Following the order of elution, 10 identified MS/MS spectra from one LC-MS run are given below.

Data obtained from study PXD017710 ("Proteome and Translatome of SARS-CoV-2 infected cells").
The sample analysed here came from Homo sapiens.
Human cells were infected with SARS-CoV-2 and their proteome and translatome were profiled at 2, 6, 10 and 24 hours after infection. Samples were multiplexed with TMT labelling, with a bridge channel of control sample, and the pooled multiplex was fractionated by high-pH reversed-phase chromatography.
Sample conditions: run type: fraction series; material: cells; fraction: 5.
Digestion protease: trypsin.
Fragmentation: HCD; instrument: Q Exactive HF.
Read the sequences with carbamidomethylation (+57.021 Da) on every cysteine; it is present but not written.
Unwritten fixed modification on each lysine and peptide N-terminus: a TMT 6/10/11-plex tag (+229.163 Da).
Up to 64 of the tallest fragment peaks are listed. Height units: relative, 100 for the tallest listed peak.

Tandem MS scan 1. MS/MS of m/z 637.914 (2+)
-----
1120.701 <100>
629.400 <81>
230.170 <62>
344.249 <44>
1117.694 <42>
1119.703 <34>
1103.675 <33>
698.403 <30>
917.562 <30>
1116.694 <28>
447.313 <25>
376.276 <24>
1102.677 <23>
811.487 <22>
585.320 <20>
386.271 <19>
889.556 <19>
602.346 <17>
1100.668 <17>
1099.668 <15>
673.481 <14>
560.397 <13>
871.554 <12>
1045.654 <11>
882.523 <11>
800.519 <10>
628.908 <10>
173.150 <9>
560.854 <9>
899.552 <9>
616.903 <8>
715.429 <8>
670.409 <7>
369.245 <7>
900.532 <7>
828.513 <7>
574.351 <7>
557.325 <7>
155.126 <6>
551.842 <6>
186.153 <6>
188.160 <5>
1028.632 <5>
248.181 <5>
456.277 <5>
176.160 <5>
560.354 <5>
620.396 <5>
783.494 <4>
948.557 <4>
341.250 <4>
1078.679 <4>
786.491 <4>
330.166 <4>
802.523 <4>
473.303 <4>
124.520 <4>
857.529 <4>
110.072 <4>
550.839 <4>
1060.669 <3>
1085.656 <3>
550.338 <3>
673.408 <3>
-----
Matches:
  RSELIAK: 99%
Stretches of unproven order: none
Annotation: 230.170 intact tag; 330.166 internal SEL; 376.276 y1; 386.271 b1; 447.313 y2; 456.277 b2-NH3; 473.303 b2; 560.397 y3; 574.351 a3; 585.320 b3-NH3; 602.346 b3; 628.908 precursor-H2O++; 629.400 precursor-NH3++; 673.481 y4; 698.403 b4-NH3; 715.429 b4; 800.519 a5; 802.523 y5; 811.487 b5-NH3; 828.513 b5; 871.554 a6; 882.523 b6-NH3; 889.556 y6; 899.552 b6

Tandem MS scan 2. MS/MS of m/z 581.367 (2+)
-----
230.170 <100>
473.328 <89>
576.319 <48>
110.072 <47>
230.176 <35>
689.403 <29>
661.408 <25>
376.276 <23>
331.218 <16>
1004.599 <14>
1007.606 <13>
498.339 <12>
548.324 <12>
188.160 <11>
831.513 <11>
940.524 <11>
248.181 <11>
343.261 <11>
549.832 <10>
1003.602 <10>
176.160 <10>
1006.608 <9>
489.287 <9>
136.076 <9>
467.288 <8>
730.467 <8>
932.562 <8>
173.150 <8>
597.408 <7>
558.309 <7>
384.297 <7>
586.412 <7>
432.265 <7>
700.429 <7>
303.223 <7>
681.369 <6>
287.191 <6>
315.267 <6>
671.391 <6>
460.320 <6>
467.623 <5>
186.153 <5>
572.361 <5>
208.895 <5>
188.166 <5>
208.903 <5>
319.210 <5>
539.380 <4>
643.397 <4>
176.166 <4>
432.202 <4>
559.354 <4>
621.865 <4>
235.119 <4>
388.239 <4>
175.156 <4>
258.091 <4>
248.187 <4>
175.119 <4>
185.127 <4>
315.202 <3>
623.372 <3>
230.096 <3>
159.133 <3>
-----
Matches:
  TTGSLPK: 99%
Stretches of unproven order: none
Annotation: 230.170 intact tag; 303.223 a1; 331.218 b1; 376.276 y1; 432.265 b2; 473.328 y2; 489.287 b3; 548.324 a4; 558.309 b4-H2O; 572.361 precursor-H2O++; 576.319 b4; 586.412 y3; 661.408 a5; 671.391 b5-H2O; 689.403 b5; 730.467 y5; 831.513 y6

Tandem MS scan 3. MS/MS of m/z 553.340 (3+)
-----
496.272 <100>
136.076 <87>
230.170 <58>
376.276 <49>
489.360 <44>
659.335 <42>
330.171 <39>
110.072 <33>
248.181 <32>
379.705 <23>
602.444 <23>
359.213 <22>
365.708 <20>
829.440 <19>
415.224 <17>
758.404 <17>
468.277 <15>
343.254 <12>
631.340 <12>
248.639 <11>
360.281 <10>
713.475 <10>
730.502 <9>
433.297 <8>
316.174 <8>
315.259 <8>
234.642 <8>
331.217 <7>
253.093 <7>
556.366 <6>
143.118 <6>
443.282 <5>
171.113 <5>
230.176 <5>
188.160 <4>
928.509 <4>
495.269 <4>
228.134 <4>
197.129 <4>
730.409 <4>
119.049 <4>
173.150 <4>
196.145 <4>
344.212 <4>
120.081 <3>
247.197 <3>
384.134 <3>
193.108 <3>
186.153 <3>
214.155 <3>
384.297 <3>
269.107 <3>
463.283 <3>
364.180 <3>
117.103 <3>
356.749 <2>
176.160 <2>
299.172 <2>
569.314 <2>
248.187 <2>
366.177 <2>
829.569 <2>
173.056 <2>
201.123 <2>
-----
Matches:
  EHYVAVQLLK: 99%
Stretches of unproven order: none
Annotation: 110.072 imm H; 136.076 imm Y; 143.118 internal VA-CO; 171.113 internal VA; 228.134 internal VQ; 230.170 intact tag; 248.639 b2++; 299.172 internal AVQ; 330.171 b3++; 331.217 a1; 359.213 b1; 376.276 y1; 379.705 b4++; 415.224 b5++; 468.277 a2; 489.360 y2; 496.272 b2; 602.444 y3; 631.340 a3; 659.335 b3; 713.475 y4-NH3; 730.409 a4; 730.502 y4; 758.404 b4; 829.440 b5; 829.569 y5; 928.509 b6

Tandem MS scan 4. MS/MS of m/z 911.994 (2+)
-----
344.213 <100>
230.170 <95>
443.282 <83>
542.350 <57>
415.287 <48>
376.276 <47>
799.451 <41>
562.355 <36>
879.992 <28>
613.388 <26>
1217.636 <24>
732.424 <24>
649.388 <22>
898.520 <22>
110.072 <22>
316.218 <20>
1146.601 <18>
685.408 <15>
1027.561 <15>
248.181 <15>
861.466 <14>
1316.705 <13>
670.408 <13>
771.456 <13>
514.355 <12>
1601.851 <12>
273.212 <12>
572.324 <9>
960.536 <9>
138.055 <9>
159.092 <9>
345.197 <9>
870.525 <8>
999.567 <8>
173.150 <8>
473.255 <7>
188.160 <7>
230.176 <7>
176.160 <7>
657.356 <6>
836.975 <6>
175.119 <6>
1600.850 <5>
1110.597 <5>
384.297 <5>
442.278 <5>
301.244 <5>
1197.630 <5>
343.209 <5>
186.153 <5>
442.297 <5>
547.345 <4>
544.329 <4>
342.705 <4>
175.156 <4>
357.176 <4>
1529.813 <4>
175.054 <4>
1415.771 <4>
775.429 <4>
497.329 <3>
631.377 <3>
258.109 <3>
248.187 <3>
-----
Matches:
  NVVAGEVEM(ox)SWK: 99%
Stretches of unproven order: none
Annotation: 159.092 imm W; 230.170 intact tag; 258.109 internal AGE; 316.218 a1; 344.213 b1; 357.176 internal VAGE; 376.276 y1; 415.287 a2; 443.282 b2; 514.355 a3; 542.350 b3; 562.355 y2; 613.388 b4; 631.377 y3-H2O; 649.388 y3; 670.408 b5; 732.424 y4-CH4SO; 771.456 a6; 799.451 b6; 861.466 y5-CH4SO; 870.525 a7; 879.992 precursor-CH4SO++; 898.520 b7; 960.536 y6-CH4SO; 999.567 a8; 1027.561 b8; 1110.597 b9-CH4SO; 1146.601 y8-CH4SO; 1197.630 b10-CH4SO; 1217.636 y9-CH4SO; 1316.705 y10-CH4SO; 1415.771 y11-CH4SO

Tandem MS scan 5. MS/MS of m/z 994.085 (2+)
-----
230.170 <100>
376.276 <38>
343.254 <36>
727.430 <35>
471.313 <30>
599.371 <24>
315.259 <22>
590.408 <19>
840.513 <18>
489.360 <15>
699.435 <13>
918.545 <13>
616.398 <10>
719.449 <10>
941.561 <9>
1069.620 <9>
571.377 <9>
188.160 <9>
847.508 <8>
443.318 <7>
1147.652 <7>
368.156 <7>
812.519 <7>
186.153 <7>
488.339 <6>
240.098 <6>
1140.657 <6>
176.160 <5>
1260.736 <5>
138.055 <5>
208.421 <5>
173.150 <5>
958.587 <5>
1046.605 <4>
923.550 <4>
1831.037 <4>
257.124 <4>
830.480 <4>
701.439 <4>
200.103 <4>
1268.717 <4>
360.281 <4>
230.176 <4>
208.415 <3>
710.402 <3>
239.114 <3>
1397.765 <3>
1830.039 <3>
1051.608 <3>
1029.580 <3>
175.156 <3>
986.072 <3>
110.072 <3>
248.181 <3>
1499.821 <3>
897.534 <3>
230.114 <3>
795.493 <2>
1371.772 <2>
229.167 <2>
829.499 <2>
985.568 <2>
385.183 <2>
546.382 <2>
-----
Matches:
  LQQQLTQAQETLK: 99%
Stretches of unproven order: none
Annotation: 200.103 internal QA; 230.114 internal TQ; 230.170 intact tag; 257.124 internal QQ; 315.259 a1; 343.254 b1; 376.276 y1; 385.183 internal QQQ; 443.318 a2; 471.313 b2; 489.360 y2; 571.377 a3; 590.408 y3; 599.371 b3; 699.435 a4; 701.439 y4-H2O; 710.402 b4-NH3; 719.449 y4; 727.430 b4; 812.519 a5; 829.499 y5-H2O; 830.480 y5-NH3; 840.513 b5; 847.508 y5; 918.545 y6; 923.550 b6-H2O; 941.561 b6; 985.568 precursor-NH3++; 986.072 precursor-NH3++ iso1; 1029.580 y7-NH3; 1046.605 y7; 1051.608 b7-H2O; 1069.620 b7; 1140.657 b8; 1147.652 y8; 1260.736 y9; 1268.717 b9; 1371.772 y10-NH3; 1397.765 b10; 1499.821 y11-NH3

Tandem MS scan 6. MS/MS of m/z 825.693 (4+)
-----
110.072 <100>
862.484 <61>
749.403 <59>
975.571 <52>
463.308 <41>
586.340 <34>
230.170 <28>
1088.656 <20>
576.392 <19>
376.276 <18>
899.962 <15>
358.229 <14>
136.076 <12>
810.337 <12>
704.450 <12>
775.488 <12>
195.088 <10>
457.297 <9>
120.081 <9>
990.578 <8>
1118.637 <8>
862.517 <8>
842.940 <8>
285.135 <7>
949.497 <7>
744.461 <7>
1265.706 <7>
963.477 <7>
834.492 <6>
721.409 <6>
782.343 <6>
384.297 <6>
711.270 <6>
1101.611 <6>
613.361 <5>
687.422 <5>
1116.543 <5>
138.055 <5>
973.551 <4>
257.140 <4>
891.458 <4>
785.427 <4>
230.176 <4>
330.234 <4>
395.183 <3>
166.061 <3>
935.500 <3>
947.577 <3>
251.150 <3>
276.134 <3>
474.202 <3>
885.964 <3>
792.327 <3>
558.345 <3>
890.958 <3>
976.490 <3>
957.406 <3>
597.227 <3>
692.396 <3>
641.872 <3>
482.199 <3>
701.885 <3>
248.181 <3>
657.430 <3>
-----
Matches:
  QVEYLLIHGTADDNVHFQQSAQISK: 99%
Stretches of unproven order: A11-D12
Annotation: 110.072 imm H; 120.081 imm F; 136.076 imm Y; 195.088 internal HG; 230.170 intact tag; 251.150 internal IH; 257.140 internal HF-CO; 276.134 internal FQ; 285.135 internal HF; 330.234 a1; 358.229 b1; 376.276 y1; 457.297 b2; 463.308 y2; 558.345 a3; 576.392 y3; 586.340 b3; 613.361 b8++; 641.872 b9++; 687.422 y4-NH3; 692.396 b10++; 701.885 y10++; 704.450 y4; 721.409 a4; 749.403 b4; 775.488 y5; 785.427 b12++; 834.492 a5; 842.940 b13++; 862.484 b5; 862.517 y6; 890.958 b14-H2O++; 891.458 b14-NH3++; 899.962 b14++; 947.577 a6; 949.497 b15++; 973.551 y7-NH3; 975.571 b6; 990.578 y7; 1088.656 b7; 1101.611 y8-NH3; 1118.637 y8; 1265.706 y9

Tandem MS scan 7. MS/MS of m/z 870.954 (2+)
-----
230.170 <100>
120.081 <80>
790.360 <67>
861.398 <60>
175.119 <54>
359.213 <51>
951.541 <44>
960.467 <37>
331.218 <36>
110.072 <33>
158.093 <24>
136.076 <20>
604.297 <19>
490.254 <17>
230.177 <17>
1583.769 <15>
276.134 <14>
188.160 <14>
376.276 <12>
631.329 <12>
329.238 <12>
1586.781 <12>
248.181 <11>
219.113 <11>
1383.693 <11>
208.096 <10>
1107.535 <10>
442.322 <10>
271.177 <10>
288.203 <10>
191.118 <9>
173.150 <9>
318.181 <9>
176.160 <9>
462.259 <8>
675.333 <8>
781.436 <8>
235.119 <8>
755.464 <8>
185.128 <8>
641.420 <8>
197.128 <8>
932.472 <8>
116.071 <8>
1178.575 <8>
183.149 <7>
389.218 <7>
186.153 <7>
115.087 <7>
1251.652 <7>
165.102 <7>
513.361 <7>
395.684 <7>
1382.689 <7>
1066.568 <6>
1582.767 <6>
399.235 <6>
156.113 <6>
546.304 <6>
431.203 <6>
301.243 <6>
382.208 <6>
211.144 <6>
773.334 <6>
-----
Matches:
  EMNADAVFAFQLR: 99%
Stretches of unproven order: F10-Q11
Annotation: 120.081 imm F; 158.093 y1-NH3; 175.119 y1; 191.118 internal FA-CO; 219.113 internal FA; 230.170 intact tag; 271.177 y2-NH3; 276.134 internal FQ; 288.203 y2; 318.181 internal AVF; 331.218 a1; 359.213 b1; 389.218 internal FQL; 399.235 y3-NH3; 462.259 a2; 490.254 b2; 546.304 y4-NH3; 604.297 b3; 675.333 b4; 773.334 b5-NH3; 781.436 y6; 790.360 b5; 861.398 b6; 932.472 a7; 951.541 y8; 960.467 b7; 1066.568 y9; 1107.535 b8; 1178.575 b9; 1251.652 y11; 1382.689 y12; 1383.693 y12 iso1

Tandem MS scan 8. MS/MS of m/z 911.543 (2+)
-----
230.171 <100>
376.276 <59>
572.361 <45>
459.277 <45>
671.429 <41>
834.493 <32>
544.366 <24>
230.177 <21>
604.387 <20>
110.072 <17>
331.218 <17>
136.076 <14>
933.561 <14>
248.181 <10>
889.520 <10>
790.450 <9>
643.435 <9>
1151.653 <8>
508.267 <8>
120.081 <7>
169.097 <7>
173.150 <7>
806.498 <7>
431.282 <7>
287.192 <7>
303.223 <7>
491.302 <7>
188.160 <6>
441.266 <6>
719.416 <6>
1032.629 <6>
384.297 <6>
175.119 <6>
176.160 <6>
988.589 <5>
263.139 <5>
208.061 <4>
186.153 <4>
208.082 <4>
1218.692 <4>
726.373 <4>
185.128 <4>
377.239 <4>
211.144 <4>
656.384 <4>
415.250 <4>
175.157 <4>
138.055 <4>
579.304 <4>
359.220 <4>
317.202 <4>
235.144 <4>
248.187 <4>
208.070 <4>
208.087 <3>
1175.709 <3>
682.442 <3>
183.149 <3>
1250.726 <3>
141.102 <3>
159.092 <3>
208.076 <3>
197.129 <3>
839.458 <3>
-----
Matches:
  TQLVYVVADLDK: 99%
Stretches of unproven order: none
Annotation: 136.076 imm Y; 230.171 intact tag; 235.144 internal VY-CO; 263.139 internal VY; 303.223 a1; 331.218 b1; 376.276 y1; 431.282 a2; 441.266 b2-H2O; 459.277 b2; 491.302 y2; 544.366 a3; 572.361 b3; 604.387 y3; 643.435 a4; 671.429 b4; 719.416 y4; 790.450 y5; 806.498 a5; 834.493 b5; 889.520 y6; 933.561 b6; 988.589 y7; 1032.629 b7; 1151.653 y8; 1218.692 b9; 1250.726 y9

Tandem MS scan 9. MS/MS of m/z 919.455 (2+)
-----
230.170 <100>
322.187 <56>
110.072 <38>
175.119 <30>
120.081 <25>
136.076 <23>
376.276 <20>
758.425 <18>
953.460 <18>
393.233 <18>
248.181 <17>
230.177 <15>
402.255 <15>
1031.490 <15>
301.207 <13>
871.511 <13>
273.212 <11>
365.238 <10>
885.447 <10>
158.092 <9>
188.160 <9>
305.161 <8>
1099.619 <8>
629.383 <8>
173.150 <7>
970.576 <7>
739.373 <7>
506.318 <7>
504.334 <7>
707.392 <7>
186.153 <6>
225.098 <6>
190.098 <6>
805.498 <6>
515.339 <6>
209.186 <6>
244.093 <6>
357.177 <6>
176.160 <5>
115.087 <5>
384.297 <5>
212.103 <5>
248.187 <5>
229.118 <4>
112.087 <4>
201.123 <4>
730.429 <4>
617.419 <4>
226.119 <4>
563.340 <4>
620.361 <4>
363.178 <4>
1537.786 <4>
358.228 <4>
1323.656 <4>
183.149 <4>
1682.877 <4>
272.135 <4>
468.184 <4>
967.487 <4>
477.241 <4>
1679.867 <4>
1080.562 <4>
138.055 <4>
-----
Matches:
  YLGGSMDLSTFDFR: 99%
Stretches of unproven order: M6-D7, L8-D12
Annotation: 112.087 imm R-NH3; 120.081 imm F; 136.076 imm Y; 158.092 y1-NH3; 175.119 y1; 230.170 intact tag; 305.161 y2-NH3; 322.187 y2; 365.238 a1; 393.233 b1; 506.318 b2; 563.340 b3; 620.361 b4; 707.392 b5; 885.447 y7; 953.460 b7
Looks chimeric with: ATLNELVEYVSTNR/2 at m/z 919.50, with 402.255 b2; 477.241 y4; 515.339 b3; 629.383 b4; 739.373 y6; 758.425 b5; 871.511 b6; 967.487 y8; 970.576 b7; 1080.562 y9; 1099.619 b8; 1323.656 y11; 1537.786 y13

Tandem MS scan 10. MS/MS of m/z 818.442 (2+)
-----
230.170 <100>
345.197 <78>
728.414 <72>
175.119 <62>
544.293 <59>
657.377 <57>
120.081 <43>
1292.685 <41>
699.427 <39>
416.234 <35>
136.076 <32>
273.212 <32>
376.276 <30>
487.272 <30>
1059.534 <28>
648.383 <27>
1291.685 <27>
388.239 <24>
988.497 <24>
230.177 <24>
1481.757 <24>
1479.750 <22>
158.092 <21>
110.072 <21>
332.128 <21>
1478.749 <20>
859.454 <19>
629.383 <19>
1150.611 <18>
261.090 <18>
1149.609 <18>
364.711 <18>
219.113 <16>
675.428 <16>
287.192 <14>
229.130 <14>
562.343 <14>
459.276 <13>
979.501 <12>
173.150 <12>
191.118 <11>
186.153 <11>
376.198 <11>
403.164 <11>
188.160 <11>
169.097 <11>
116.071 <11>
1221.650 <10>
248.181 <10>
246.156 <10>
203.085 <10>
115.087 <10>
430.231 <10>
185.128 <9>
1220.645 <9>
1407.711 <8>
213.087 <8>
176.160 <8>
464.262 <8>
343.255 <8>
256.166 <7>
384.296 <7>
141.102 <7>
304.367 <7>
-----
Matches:
  DAAGIAMEAIAFAR: 99%
Stretches of unproven order: A11-F12
Annotation: 120.081 imm F; 158.092 y1-NH3; 175.119 y1; 185.128 internal IA; 191.118 internal AF-CO; 203.085 internal AM; 219.113 internal AF; 229.130 y2-NH3; 230.170 intact tag; 246.156 y2; 256.166 internal AIA; 261.090 internal ME; 332.128 internal AME; 345.197 b1; 376.198 y3-NH3; 388.239 a2; 403.164 internal AMEA; 416.234 b2; 459.276 a3; 464.262 y4; 487.272 b3; 544.293 b4; 629.383 a5; 648.383 y6; 657.377 b5; 728.414 b6; 859.454 b7; 979.501 y9; 988.497 b8; 1059.534 b9; 1149.609 y11; 1150.611 y11 iso1; 1220.645 y12; 1221.650 y12 iso1; 1291.685 y13; 1292.685 y13 iso1